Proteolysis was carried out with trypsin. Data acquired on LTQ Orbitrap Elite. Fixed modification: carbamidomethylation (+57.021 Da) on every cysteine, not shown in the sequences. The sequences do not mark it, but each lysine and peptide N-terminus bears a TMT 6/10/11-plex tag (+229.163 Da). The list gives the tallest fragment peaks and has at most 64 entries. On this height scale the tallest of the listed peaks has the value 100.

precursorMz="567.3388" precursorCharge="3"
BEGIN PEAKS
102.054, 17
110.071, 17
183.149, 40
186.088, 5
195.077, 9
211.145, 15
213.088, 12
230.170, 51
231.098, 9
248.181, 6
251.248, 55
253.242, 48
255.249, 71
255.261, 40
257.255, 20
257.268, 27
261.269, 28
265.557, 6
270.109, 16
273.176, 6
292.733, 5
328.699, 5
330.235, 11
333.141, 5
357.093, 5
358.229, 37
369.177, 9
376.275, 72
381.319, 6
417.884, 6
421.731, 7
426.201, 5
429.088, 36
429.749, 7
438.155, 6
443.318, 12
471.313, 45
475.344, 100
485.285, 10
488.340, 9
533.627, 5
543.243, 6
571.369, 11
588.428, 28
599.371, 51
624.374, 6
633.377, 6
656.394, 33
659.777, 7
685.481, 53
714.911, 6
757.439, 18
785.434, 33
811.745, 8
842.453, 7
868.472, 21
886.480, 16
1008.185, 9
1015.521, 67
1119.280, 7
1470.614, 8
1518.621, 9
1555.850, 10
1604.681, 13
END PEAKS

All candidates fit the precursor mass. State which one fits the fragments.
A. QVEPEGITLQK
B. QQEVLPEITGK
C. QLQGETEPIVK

Select C (QLQGETEPIVK).

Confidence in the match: 0.99
Fragment assignments: 376.28 y1, 475.34 y2, 588.43 y3, 685.48 y4, 358.23 b1, 471.31 b2, 599.37 b3, 656.39 b4, 785.43 b5, 886.48 b6, 1015.52 b7, 868.47 b6-H2O, 330.24 a1, 443.32 a2, 757.44 a5, 183.15 PI-CO internal, 186.09 QG internal, 211.15 PI internal, 213.09 ET-H2O internal, 231.10 ET internal, 102.05 imm E, 230.17 cleaved tag